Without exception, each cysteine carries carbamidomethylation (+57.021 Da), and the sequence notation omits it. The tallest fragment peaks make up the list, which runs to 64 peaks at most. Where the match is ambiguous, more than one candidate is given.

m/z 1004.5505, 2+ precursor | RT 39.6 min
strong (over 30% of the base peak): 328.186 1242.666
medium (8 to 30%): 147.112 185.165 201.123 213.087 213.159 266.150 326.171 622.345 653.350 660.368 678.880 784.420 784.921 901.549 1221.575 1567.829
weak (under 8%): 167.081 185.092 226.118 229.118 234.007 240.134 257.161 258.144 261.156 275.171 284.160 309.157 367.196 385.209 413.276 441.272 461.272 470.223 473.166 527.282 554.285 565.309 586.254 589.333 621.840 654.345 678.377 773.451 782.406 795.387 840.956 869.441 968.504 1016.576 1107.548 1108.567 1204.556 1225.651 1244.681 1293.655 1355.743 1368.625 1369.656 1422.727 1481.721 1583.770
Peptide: VLDLPDLPEDKLAQSVQK
How sure: 99%
Elemental formula: C89H150N22O30; Calculated mass: 2007.0888 Da; Intensity explained: 74%; Protein match: Hypoxia up-regulated protein 1 (HYOU1, Q9Y4L1); Species: Homo sapiens; Measured neutral mass: 2007.086 Da
Ions assigned:
y1 147.112
internal-PD-CO 185.092
a2 185.165
internal-LD-CO 201.123
internal-PD 213.087
b2 213.159
internal-LD 229.118
y2-H2O 257.161
y2-NH3 258.144
y2 275.171
internal-DLP 326.171
b3 328.186
a4 413.276
b4 441.272
y4 461.272
internal-PEDK 470.223
y5 589.333
y11 2+ 621.840
b6 653.350
internal-PEDKLA 654.345
y6 660.368
y12 2+ 678.377
y12 2+ isotope 678.880
y7 773.451
y14 2+ 784.420
y14 2+ isotope 784.921
y15 2+ 840.956
y8 901.549
y9 1016.576
b10 1107.548
y11-NH3 1225.651
y11 1242.666
y12 1355.743
y14 1567.829

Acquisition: In terms of species, the sample is from Homo sapiens. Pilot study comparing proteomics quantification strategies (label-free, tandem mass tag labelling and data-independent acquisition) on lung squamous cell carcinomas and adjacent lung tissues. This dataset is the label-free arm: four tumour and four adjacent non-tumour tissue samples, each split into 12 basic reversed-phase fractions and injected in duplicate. The sample: material: lung tissue; clinical group: lung squamous cell carcinoma tumor; method: label-free LC-MS/MS, Q Exactive, basic reversed-phase fractionation; fraction: bRPLC fraction 08. Which fragmentation method? HCD.